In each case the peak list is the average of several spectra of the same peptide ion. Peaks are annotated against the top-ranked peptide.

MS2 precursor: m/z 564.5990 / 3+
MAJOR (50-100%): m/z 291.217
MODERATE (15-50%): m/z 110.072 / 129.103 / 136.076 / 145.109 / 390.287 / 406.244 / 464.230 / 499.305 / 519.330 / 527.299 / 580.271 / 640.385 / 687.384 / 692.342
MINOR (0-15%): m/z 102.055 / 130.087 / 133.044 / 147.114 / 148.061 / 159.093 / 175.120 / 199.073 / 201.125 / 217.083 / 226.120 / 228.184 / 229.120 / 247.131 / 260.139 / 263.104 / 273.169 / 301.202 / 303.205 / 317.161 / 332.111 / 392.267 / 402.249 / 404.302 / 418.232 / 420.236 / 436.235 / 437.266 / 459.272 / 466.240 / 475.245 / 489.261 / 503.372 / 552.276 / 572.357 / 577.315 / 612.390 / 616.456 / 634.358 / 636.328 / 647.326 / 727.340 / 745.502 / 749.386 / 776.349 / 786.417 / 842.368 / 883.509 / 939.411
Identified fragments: 291.217 (y1 +K[+144.1021]), 406.244 (y2 +D), 519.330 (y3 +I), 634.358 (y4 +D), 749.386 (y5 +D), 273.169 (b1 +[+144.1021]-Q), 420.236 (b2 +F), 580.271 (b3 +C[+57.0215]), 727.340 (b4 +F), 842.368 (b5 +D), 552.276 (a3), 332.111 (internal DTD), 133.044 (imm C(cam)), 145.109 (tag ion)
Ranked matches:
1. [+144.1021]-QFC[+57.0215]FDTDDIDK[+144.1021] (confidence 99%)
Formula: C68[13C]6H110N16[15N]2O25S; Share of listed intensity explained: 33%; Bonds covered: 10 of 10

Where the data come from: Species of origin: Plasmodium falciparum. Fragmentation technique: HCD.